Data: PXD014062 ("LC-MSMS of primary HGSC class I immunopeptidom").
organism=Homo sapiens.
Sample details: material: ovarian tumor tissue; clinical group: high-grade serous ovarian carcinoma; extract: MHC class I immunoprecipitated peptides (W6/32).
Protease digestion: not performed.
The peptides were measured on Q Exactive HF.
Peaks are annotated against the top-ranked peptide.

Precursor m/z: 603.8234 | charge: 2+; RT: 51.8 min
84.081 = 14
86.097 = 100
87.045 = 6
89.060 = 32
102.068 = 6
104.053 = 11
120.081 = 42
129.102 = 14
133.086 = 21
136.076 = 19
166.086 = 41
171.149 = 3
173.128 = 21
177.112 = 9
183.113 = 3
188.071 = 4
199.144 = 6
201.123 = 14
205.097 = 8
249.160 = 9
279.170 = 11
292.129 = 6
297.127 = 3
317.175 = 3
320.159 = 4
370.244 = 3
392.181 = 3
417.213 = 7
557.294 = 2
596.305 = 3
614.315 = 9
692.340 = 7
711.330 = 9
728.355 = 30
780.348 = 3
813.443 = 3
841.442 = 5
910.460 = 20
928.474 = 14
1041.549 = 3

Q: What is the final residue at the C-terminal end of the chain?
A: F, that is, phenylalanine.

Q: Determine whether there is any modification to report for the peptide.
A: No, none.

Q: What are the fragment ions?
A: y1 = 166.086, y2 = 279.170, b3 = 370.244, b5 = 614.315, b6 = 728.355, b7 = 841.442, b8 = 928.474, b9 = 1041.549, b5-H2O = 596.305, b6-NH3 = 711.330, b8-H2O = 910.460, a7 = 813.443, IS-CO internal = 173.128, IS-H2O internal = 183.113, IS internal = 201.123, immonium K-NH3 = 84.081, immonium L/I = 86.097, immonium F = 120.081

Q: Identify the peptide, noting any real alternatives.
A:
* KQLDENISLF, probability 0.99

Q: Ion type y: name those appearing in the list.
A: y1 and y2.